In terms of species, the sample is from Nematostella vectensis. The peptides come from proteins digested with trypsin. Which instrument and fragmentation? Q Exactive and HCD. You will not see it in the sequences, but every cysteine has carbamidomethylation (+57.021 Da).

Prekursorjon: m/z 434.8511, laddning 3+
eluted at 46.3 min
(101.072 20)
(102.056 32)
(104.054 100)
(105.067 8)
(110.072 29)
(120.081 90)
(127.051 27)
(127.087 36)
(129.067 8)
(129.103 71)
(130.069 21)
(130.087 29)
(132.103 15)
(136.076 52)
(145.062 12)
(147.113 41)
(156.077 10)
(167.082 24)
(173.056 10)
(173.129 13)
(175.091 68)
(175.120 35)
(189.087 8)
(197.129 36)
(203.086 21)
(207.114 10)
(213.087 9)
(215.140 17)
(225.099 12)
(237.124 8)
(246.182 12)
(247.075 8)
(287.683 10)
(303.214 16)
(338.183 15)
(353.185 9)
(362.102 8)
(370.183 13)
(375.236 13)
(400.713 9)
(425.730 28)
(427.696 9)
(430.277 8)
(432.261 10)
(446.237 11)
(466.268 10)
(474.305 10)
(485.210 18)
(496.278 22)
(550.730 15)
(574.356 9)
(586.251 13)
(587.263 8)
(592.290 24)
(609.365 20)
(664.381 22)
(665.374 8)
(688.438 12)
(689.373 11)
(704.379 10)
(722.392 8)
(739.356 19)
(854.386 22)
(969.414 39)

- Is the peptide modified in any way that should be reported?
  No, none to report.

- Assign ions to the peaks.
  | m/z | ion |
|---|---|
| 175.120 | y1+ |
| 303.214 | y2+ |
| 432.261 | y3+ |
| 592.290 | y4+ |
| 739.356 | y5+ |
| 370.183 | y5++ |
| 854.386 | y6+ |
| 427.696 | y6++ |
| 969.414 | y7+ |
| 485.210 | y7++ |
| 550.730 | y8++ |
| 586.251 | y9++ |
| 203.086 | b2+ |
| 175.091 | a2+ |
| 362.102 | internal-MDD |
| 102.056 | E immonium |
| 104.054 | M immonium |
| 120.081 | F immonium |

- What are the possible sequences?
  MAMDDFCEKR
Est. probability: 0.99
Also possible: none in contention

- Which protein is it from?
  Uncharacterized protein (NEMVEDRAFT_v1g177334, A7RFX6), residues 164 to 173; number of other genes with the same peptide: 1.

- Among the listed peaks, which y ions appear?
  y1, y2, y3, y4, y5, y6, y7, y8 and y9.

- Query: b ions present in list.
  b2.

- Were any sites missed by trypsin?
  The peptide has 1, after K9.